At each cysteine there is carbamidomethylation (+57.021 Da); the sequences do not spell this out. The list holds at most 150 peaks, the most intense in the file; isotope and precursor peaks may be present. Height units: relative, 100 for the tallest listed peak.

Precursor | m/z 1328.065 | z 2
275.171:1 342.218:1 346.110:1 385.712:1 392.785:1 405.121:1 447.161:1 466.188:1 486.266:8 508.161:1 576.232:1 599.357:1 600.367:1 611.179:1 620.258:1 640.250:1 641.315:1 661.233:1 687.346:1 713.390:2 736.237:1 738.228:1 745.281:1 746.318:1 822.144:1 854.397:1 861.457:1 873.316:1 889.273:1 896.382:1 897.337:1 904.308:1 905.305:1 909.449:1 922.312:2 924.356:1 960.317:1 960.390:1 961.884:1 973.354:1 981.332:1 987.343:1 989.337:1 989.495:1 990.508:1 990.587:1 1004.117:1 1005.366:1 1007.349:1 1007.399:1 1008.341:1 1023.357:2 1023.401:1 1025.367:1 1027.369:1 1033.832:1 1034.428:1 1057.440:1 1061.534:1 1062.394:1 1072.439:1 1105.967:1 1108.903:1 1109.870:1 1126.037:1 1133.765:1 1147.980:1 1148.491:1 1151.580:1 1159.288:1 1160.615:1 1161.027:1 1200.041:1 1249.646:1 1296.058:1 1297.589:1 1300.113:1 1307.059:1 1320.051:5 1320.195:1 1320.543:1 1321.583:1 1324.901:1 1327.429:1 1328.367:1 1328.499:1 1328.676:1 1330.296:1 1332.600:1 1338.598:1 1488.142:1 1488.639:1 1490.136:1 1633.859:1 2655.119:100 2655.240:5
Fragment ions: {"275.171": "y2 +QK", "486.266": "y4 +PN", "599.357": "y5 +L", "713.390": "y6 +N", "989.495": "y8 +EF", "447.161": "b4", "736.237": "b6 +CE", "922.312": "b7 +W", "1023.357": "b8 +T", "904.308": "b7-H2O", "1005.366": "b8-H2O", "2655.119": "precursor", "905.305": "b7-H2O isotope"}
Best candidate: CTANCEWTPDM[+15.9949]NGIEFNLPNQK
Est. probability: 60%
Observed mass: 2654.115 Da

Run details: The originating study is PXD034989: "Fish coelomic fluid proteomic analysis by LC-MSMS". Proteins were digested with trypsin. Mass spectrometer used: timsTOF Pro.